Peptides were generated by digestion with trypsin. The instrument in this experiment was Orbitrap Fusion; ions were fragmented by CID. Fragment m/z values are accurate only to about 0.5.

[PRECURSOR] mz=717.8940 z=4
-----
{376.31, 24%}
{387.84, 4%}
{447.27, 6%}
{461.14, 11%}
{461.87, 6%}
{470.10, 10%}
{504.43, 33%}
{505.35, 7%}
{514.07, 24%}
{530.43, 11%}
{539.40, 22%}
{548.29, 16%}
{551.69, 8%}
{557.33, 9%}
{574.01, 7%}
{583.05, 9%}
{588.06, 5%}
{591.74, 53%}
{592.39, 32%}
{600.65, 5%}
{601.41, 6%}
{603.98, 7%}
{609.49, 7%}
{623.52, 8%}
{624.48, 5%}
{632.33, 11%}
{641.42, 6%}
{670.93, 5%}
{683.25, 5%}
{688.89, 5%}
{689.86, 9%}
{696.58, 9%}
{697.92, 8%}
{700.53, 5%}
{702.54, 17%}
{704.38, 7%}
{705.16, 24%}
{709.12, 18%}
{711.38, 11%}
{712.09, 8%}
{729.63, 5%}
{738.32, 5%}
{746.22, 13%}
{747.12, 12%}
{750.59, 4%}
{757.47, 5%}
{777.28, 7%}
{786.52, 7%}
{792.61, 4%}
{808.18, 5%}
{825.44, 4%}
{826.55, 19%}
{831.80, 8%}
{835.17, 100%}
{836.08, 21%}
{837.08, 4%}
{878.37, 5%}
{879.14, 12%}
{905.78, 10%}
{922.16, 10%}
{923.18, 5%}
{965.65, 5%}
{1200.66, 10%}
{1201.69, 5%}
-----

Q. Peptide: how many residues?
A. Length: 25 residues.

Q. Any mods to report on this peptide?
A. Yes, the peptide carries a TMT 6/10/11-plex tag on the N-terminus and a TMT 6/10/11-plex tag on K25.

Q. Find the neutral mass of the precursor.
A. (m/z − 1.00728) × 4 = 2867.547 Da.

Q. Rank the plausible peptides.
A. (+229.16)-APPPLSFSSSPPSPASSVSLNQGAK(+229.16) (99%)

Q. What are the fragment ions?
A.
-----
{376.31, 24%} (y1)
{387.84, 4%} (none)
{447.27, 6%} (y2)
{461.14, 11%} (none)
{461.87, 6%} (none)
{470.10, 10%} (none)
{504.43, 33%} (y3)
{505.35, 7%} (y3 M+1)
{514.07, 24%} (none)
{530.43, 11%} (none)
{539.40, 22%} (none)
{548.29, 16%} (none)
{551.69, 8%} (none)
{557.33, 9%} (none)
{574.01, 7%} (none)
{583.05, 9%} (none)
{588.06, 5%} (none)
{591.74, 53%} (none)
{592.39, 32%} (b4)
{600.65, 5%} (none)
{601.41, 6%} (none)
{603.98, 7%} (none)
{609.49, 7%} (none)
{623.52, 8%} (none)
{624.48, 5%} (none)
{632.33, 11%} (y4)
{641.42, 6%} (none)
{670.93, 5%} (none)
{683.25, 5%} (none)
{688.89, 5%} (none)
{689.86, 9%} (none)
{696.58, 9%} (none)
{697.92, 8%} (b12(2+))
{700.53, 5%} (none)
{702.54, 17%} (none)
{704.38, 7%} (none)
{705.16, 24%} (none)
{709.12, 18%} (none)
{711.38, 11%} (none)
{712.09, 8%} (none)
{729.63, 5%} (none)
{738.32, 5%} (none)
{746.22, 13%} (y5)
{747.12, 12%} (none)
{750.59, 4%} (none)
{757.47, 5%} (none)
{777.28, 7%} (none)
{786.52, 7%} (y14(2+))
{792.61, 4%} (b6)
{808.18, 5%} (none)
{825.44, 4%} (b15(2+))
{826.55, 19%} (none)
{831.80, 8%} (none)
{835.17, 100%} (y15(2+))
{836.08, 21%} (none)
{837.08, 4%} (none)
{878.37, 5%} (none)
{879.14, 12%} (none)
{905.78, 10%} (none)
{922.16, 10%} (y17(2+))
{923.18, 5%} (none)
{965.65, 5%} (y18(2+))
{1200.66, 10%} (b10)
{1201.69, 5%} (none)
-----

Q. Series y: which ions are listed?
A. y1, y2, y3, y4, y5, y14, y15, y17 and y18.

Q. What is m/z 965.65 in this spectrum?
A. The m/z 965.65 peak is y18(2+), meaning the last 18 residues (SSSPPSPASSVSLNQGAK), charge 2+.

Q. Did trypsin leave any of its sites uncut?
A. No missed sites.

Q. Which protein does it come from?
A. Sickle tail protein homolog (KIAA1217, Q5T5P2), residues 1887 to 1911.